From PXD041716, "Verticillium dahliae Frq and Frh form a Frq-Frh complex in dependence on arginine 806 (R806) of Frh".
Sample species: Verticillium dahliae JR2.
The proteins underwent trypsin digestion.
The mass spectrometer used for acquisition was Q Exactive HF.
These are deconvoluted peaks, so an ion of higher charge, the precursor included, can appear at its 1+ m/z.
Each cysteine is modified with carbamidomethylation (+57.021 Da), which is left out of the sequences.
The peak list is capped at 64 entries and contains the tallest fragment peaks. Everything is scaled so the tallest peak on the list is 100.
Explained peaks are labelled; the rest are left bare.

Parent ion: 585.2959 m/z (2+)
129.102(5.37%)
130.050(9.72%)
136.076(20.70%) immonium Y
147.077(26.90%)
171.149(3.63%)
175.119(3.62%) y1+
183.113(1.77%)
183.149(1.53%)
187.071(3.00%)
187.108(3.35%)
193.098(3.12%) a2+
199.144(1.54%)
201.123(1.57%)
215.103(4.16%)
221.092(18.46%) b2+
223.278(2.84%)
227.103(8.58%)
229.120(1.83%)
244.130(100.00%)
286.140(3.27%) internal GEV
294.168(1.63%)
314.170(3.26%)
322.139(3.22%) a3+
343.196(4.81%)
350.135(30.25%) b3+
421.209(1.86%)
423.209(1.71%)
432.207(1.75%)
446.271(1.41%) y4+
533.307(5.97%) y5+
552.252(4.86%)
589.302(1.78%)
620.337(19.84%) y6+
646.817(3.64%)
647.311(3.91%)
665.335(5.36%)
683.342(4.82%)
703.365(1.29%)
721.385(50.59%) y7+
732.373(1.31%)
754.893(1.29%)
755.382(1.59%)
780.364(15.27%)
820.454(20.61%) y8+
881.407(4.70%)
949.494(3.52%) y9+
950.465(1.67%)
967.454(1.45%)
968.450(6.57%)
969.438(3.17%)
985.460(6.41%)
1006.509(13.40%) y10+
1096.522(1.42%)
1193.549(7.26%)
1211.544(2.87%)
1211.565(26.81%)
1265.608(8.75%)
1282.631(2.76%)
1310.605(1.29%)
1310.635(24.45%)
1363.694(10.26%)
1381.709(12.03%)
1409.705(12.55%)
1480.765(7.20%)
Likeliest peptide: YGEVTSSSLAR, probability 99%
PTMs: none
Molecular formula: C49H80N14O19
Theoretical neutral mass: 1168.5724 Da
Share of listed intensity explained: 34%
Bond coverage: 8 of 10
Neutral mass: 1168.577 Da